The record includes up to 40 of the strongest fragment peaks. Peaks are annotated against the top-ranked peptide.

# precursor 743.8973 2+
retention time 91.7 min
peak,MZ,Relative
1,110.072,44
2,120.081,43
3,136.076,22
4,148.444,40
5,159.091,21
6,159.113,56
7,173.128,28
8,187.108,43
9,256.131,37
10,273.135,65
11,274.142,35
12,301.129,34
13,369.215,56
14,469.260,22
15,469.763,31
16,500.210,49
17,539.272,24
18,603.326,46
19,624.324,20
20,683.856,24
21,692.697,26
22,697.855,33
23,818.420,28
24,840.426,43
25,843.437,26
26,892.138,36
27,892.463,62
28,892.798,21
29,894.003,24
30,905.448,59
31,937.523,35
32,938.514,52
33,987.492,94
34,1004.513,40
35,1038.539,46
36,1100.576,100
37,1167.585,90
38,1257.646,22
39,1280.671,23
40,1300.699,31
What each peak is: 500.210 y5; 840.426 y8 +NLI; 987.492 y9 +F; 1100.576 y10 +L; 1300.699 y12 +SI; 187.108 b2 +SV; 274.142 b3 +S; 256.131 b3-H2O; 369.215 b4-H2O; 159.113 a2; 110.072 immonium H; 120.081 immonium F
Hits:
1) SVSILFNLIHGGET, 90%
Modified residues: none
Chemical formula: C67H107N17O21
Monoisotopic mass: 1485.7827 Da
Explained intensity: 39%
Cleavages seen: 6 of 13
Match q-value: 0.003
Measured neutral mass: 1485.780 Da

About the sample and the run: The protein sample was treated with trypsin for digestion. Measured on Orbitrap Fusion Lumos (HCD).